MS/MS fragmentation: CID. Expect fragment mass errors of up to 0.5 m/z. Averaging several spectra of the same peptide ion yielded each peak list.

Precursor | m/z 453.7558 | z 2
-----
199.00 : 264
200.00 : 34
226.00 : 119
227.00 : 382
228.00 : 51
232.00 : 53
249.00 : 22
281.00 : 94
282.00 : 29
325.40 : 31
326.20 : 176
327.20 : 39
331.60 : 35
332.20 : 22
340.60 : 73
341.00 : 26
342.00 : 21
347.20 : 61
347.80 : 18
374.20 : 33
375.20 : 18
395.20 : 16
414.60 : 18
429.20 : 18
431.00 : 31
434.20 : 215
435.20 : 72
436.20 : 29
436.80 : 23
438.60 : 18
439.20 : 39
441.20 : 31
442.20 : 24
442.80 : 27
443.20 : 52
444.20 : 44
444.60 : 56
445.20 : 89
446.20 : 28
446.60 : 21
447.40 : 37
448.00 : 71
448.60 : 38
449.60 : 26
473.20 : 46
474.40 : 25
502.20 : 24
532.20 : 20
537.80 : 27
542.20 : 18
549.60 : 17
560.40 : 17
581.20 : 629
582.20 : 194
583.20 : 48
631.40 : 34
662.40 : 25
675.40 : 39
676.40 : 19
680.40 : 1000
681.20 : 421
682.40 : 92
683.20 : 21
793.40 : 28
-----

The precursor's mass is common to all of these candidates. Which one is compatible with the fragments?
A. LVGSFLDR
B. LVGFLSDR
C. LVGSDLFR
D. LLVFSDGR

D

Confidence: very high
Labelled peaks: a2+ = 199.00, b2+ = 227.00, y2+ = 232.00, b3+ = 326.20, y3+ = 347.20, y4+ = 434.20, y4+ isotope = 435.20, b4+ = 473.20, b5+ = 560.40, y5+ = 581.20, y5+ isotope = 582.20, b6+ = 675.40, b6+ isotope = 676.40, y6+ = 680.40, y7+ = 793.40